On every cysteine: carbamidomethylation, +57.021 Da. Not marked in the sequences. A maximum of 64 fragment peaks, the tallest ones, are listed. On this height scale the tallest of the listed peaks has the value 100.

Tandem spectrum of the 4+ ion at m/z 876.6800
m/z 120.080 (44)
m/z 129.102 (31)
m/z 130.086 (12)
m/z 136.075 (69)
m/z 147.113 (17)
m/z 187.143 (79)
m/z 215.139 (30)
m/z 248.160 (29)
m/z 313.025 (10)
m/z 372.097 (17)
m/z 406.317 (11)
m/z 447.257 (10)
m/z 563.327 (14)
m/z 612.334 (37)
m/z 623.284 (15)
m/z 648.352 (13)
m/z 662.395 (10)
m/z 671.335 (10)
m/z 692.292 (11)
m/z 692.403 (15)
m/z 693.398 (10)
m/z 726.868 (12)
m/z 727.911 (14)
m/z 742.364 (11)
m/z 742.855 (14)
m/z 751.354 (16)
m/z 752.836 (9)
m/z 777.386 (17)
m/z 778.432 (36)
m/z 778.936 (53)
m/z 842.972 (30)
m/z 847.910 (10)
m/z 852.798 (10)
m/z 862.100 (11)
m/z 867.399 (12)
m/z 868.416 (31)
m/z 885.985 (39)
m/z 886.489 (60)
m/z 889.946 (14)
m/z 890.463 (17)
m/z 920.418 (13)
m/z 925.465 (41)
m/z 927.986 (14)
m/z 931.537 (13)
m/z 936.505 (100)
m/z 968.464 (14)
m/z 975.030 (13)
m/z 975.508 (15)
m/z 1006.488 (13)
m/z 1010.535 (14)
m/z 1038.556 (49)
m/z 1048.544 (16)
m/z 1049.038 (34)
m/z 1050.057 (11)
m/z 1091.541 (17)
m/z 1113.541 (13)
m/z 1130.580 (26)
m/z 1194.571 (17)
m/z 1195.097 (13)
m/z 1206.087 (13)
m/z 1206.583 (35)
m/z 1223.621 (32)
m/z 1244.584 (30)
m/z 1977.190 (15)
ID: QYPANQGQEVEYFVAGTHPYPPGPGVALTADTK at M+1 [50%]; else another sequence or form [50%]
Observed mass: 3502.691 Da (M+1 peak)
Assigned peaks:
m/z 120.080 (44) <F immonium>
m/z 129.102 (31) <y1-H2O>
m/z 130.086 (12) <y1-NH3>
m/z 136.075 (69) <Y immonium>
m/z 147.113 (17) <y1>
m/z 187.143 (79) <unknown>
m/z 215.139 (30) <unknown>
m/z 248.160 (29) <y2>
m/z 313.025 (10) <unknown>
m/z 372.097 (17) <unknown>
m/z 406.317 (11) <unknown>
m/z 447.257 (10) <unknown>
m/z 563.327 (14) <unknown>
m/z 612.334 (37) <y13++>
m/z 623.284 (15) <unknown>
m/z 648.352 (13) <y6>
m/z 662.395 (10) <unknown>
m/z 671.335 (10) <unknown>
m/z 692.292 (11) <unknown>
m/z 692.403 (15) <unknown>
m/z 693.398 (10) <unknown>
m/z 726.868 (12) <unknown>
m/z 727.911 (14) <unknown>
m/z 742.364 (11) <unknown>
m/z 742.855 (14) <unknown>
m/z 751.354 (16) <unknown>
m/z 752.836 (9) <unknown>
m/z 777.386 (17) <unknown>
m/z 778.432 (36) <unknown>
m/z 778.936 (53) <unknown>
m/z 842.972 (30) <unknown>
m/z 847.910 (10) <unknown>
m/z 852.798 (10) <unknown>
m/z 862.100 (11) <unknown>
m/z 867.399 (12) <unknown>
m/z 868.416 (31) <unknown>
m/z 885.985 (39) <unknown>
m/z 886.489 (60) <unknown>
m/z 889.946 (14) <y18++>
m/z 890.463 (17) <unknown>
m/z 920.418 (13) <unknown>
m/z 925.465 (41) <y19++>
m/z 927.986 (14) <unknown>
m/z 931.537 (13) <unknown>
m/z 936.505 (100) <unknown>
m/z 968.464 (14) <unknown>
m/z 975.030 (13) <unknown>
m/z 975.508 (15) <unknown>
m/z 1006.488 (13) <unknown>
m/z 1010.535 (14) <unknown>
m/z 1038.556 (49) <unknown>
m/z 1048.544 (16) <y21++>
m/z 1049.038 (34) <y21++ M+1>
m/z 1050.057 (11) <unknown>
m/z 1091.541 (17) <unknown>
m/z 1113.541 (13) <unknown>
m/z 1130.580 (26) <unknown>
m/z 1194.571 (17) <unknown>
m/z 1195.097 (13) <unknown>
m/z 1206.087 (13) <unknown>
m/z 1206.583 (35) <unknown>
m/z 1223.621 (32) <unknown>
m/z 1244.584 (30) <unknown>
m/z 1977.190 (15) <unknown>

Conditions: Sample species: Homo sapiens. Proteolytic enzyme: trypsin. Fragment ions were generated by HCD.